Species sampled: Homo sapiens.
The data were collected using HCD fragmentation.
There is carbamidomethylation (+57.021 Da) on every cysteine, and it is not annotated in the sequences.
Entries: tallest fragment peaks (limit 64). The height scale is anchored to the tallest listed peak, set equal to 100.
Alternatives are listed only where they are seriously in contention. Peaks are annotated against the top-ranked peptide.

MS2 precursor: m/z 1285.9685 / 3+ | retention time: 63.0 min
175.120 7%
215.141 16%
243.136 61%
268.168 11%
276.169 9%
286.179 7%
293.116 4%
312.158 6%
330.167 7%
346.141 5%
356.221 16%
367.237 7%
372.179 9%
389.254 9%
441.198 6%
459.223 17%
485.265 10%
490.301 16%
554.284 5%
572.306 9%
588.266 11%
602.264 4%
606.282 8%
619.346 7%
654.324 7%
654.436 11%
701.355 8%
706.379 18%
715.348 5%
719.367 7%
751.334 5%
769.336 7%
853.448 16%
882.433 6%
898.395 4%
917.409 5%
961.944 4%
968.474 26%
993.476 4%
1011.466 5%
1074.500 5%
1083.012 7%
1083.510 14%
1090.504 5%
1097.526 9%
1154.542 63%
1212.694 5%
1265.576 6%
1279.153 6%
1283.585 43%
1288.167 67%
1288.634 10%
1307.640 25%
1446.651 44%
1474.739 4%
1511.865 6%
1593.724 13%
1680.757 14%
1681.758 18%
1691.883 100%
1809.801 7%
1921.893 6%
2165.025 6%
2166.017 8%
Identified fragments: 175.120 y1 | 276.169 y2 | 312.158 int. IES-18 | 330.167 int. IES | 356.221 int. IEI | 372.179 int. EIE | 389.254 y3 | 485.265 int. IEIE | 490.301 y4 | 619.346 y5 | 706.379 y6 | 853.448 y7 | 961.944 y16^2 | 968.474 y8 | 1074.500 y18-17^2 | 1083.012 y18^2 | 1083.510 y18^2 isotope | 1097.526 y9 | 1154.542 y10 | 1265.576 y11-18 | 1283.585 y11 | 1446.651 y12 | 1593.724 y13 | 1680.757 y14 | 1681.758 y14 isotope | 1809.801 y15 | 2165.025 y18 | 2166.017 y18 isotope
Peptide candidates:
  VEKAKRALSSQHQARIEIESFYEGEDFSETLTR picked at isotope +1: 0.55
  VEKAKRALSSQHQ(deam)ARIEIESFYEGEDFSETLTR: 0.15
  VEKAKRALSSQ(deam)HQARIEIESFYEGEDFSETLTR: 0.15
Taxon: Homo sapiens
Neutral mass: 3854.884 Da (M+1 peak)